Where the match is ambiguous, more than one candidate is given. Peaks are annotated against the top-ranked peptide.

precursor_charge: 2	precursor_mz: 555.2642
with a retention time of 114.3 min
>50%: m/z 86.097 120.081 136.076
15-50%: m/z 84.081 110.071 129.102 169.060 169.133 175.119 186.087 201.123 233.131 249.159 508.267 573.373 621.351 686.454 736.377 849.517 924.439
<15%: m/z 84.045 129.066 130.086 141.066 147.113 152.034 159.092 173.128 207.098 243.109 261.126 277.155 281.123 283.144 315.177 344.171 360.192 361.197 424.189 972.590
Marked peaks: 175.12 (y1 +R), 361.20 (y2 +W), 508.27 (y3 +F), 621.35 (y4 +I), 736.38 (y5 +D), 924.44 (y7 +GM), 186.09 (b2 +GQ), 243.11 (b3 +G), 344.17 (y2-NH3), 169.06 (b2-NH3), 84.05 (imm(Q-NH3)), 86.10 (imm(L/I)), 120.08 (imm(F)), 159.09 (imm(W))
Top candidate: GQGMDIFWR
Confidence: very strong
Precursor mass error: +1.3 ppm
Share of listed intensity explained: 48%
Bond coverage: 7 of 8
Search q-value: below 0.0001
Observed mass: 1108.514 Da
Order not fixed by the main ion series: G1-Q2

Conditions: The biological source of the sample is Schistosoma mansoni. Conditions of this sample: material: male posterior third (back end); time: adult, 45 days after mouse infection; sex: male. Protein cleavage by trypsin.